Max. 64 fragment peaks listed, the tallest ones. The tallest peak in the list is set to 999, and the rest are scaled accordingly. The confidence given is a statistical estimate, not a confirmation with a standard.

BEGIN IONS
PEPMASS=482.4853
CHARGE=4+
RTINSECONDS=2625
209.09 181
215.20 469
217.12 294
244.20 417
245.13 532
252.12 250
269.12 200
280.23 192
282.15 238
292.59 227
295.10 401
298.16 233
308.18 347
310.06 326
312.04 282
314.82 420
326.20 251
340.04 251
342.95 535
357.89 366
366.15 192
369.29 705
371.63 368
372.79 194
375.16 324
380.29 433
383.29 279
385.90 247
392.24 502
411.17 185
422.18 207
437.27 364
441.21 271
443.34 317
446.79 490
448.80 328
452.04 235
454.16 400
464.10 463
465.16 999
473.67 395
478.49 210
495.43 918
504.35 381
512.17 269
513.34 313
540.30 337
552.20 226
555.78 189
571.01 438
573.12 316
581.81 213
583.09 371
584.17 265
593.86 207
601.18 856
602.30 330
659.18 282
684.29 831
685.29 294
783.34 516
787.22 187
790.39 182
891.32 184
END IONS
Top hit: WREEWDEIVTAHMPK
Assignment confidence: confident
Modified residues: none
Molecular formula: C87H127N23O25S
Monoisotopic mass: 1925.9094 Da
Precursor error: +1.4 ppm
Intensity explained: 28%
Bonds covered: 11 of 14
Taxon: Bacillus subtilis
Observed mass: 1925.912 Da
Residues whose order the peaks leave open: W1-E4
Fragment assignments:
244.20  y2
375.16  y3
383.29  y7-H2O++
392.24  y7++
448.80  y8++
512.17  y4
513.34  y9++
571.01  y10++
583.09  y5
601.18  b4
602.30  b4 isotope
684.29  y6
685.29  y6 isotope
783.34  y7
787.22  b5
891.32  b14++

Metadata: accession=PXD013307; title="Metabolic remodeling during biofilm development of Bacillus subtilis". The origin of the sample is Bacillus subtilis subsp. subtilis NCIB 3610 = ATCC 6051 = DSM 10. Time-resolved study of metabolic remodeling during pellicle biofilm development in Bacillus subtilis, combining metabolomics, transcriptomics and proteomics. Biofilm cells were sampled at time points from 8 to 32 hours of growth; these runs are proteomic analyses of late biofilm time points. Recorded for this sample: strain: NCIB 3610; material: pellicle biofilm cells; time: 28 h. Protease used: trypsin. Dissociation method: HCD. MS2 resolution: low (0.5 m/z tolerance).